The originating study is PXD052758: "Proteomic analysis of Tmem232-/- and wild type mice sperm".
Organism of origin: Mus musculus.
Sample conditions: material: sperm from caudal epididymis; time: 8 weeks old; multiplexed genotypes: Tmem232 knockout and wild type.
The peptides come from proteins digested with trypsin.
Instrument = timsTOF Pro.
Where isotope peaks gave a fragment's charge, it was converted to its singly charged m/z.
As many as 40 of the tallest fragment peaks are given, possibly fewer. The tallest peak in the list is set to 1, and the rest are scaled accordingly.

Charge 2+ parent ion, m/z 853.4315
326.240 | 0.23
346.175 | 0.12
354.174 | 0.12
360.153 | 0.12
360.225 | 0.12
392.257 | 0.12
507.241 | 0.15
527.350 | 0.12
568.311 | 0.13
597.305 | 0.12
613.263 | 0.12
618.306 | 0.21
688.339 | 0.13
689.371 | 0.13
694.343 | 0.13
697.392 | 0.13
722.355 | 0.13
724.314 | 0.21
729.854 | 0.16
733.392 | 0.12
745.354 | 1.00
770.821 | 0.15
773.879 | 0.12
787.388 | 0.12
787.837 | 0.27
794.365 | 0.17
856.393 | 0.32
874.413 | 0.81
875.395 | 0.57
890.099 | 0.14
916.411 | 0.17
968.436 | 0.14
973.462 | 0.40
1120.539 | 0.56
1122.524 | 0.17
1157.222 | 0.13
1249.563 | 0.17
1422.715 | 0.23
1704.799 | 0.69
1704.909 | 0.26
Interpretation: VLLMEFVEGGQVNDR (0.99)
PTMs: none; Chemical formula: C74H120N20O24S; Calculated mass: 1704.8505 Da; Precursor error: -1.2 ppm; Intensity explained: 41%; Bonds covered: 7 of 14; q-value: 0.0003; Measured neutral mass: 1704.848 Da; Order not fixed by the main ion series: V1-L3, G10-R15
Fragment ions:
| m/z | ion |
|---|---|
| 688.339 | y6 |
| 745.354 | y7 |
| 874.413 | y8 |
| 973.462 | y9 |
| 1120.539 | y10 |
| 1249.563 | y11 |
| 326.240 | b3 |
| 733.392 | b6 |
| 856.393 | y8-H2O |
| 568.311 | b5-H2O |